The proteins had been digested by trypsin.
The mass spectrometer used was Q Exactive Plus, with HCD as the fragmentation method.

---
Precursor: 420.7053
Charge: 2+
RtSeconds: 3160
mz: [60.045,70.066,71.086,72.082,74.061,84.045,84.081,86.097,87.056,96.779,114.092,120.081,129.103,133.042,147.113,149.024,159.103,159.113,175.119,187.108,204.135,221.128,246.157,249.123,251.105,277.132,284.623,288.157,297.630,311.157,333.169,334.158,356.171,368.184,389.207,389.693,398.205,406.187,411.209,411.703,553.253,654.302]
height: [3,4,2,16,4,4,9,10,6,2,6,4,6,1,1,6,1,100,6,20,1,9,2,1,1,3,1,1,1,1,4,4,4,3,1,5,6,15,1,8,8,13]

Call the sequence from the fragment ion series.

The uncharged mass of the precursor at m/z 420.7053 (2+) is 839.396 Da.

y series from the C-terminal end, starting value H2O + H+ (19.018):
y1 175.119: +156.101 = R
y2 246.157: +71.038 = A
y3 406.187: +160.030 = C(+57.02)
y4 553.253: +147.066 = F
y5 654.302: +101.049 = T
MH+ minus the last y ion: 186.10 = perhaps S + V (order unknown)

From the N-terminus, the b series, with one proton (1.007) as its origin:
b2 187.108: +186.101 = perhaps S + V (order unknown)
b3 288.157: +101.049 = T

So far the sequence reads {186.101}TFC(cam)AR, with masses in place of the unread parts.

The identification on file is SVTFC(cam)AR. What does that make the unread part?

SV weighs 186.100, for the gap of 186.101.
The whole peptide comes to 839.396 Da, against 839.396 measured.

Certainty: confident
What each peak is:
159.113,a2
187.108,b2
72.082,imm(V)
406.187,y3
654.302,y5
221.128,int. TF-CO
553.253,y4
411.703,p-H2O^2+
175.119,y1
74.061,imm(T)
120.081,imm(F)
277.132,y4^2+
60.045,a1
368.184,y6-H2O^2+
246.157,y2
249.123,int. TF
288.157,b3
133.042,imm(C(cam))